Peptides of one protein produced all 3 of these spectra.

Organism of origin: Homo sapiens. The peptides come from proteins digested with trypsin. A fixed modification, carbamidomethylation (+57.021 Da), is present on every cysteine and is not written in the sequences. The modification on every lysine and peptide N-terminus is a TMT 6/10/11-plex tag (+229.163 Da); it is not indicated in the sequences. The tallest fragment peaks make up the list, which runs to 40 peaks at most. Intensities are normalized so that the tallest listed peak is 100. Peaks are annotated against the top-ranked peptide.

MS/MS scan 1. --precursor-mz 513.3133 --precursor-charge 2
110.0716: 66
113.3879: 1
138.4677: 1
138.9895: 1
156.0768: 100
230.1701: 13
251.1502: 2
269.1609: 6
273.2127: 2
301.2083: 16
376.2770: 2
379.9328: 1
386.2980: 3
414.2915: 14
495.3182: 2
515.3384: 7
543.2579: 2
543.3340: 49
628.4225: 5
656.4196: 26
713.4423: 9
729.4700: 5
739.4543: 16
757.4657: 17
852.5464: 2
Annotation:
ion	m/z
y1	156.0768
y2	269.1609
b1	301.2083
b2	414.2915
b3	543.3340
b4	656.4196
b5	757.4657
y2-H2O	251.1502
b5-H2O	739.4543
b6-H2O	852.5464
a1	273.2127
a2	386.2980
a3	515.3384
a4	628.4225
a5	729.4700
imm H	110.0716
intact tag	230.1701
First choice: AIELTLH, probability 0.99

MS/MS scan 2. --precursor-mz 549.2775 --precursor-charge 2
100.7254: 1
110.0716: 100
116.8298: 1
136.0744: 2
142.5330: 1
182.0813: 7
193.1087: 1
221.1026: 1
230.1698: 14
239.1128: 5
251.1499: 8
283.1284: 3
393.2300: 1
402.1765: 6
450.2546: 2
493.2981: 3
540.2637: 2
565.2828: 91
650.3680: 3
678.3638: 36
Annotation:
ion	m/z
y1	182.0813
y2	283.1284
b1	393.2300
b2	450.2546
b3	565.2828
b4	678.3638
y3-H2O	402.1765
a4	650.3680
p-H2O++	540.2637
int HT-H2O	221.1026
int HT	239.1128
int LH	251.1499
imm H	110.0716
imm Y	136.0744
intact tag	230.1698
First choice: YGDLHTY, probability 0.99

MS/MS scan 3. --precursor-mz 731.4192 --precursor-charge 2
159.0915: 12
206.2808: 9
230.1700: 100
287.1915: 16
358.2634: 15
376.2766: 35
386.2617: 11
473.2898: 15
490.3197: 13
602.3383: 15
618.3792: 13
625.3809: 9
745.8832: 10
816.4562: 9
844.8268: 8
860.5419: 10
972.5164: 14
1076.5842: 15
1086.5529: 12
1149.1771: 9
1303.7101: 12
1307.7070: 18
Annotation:
ion	m/z
y1	376.2766
y2	490.3197
y3	618.3792
y7	1076.5842
b1	287.1915
b2	386.2617
b3	473.2898
b4	602.3383
b7	972.5164
b8	1086.5529
a2	358.2634
intact tag	230.1700
First choice: GVSEELQNK, probability 0.99

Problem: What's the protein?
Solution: Tyrosine-protein kinase Mer (MERTK, Q12866).

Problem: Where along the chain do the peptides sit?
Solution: AIELTLH (559-565), GVSEELQNK (568-576), YGDLHTY (676-682).

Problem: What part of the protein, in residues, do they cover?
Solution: 2%, that is 23 of 999 residues.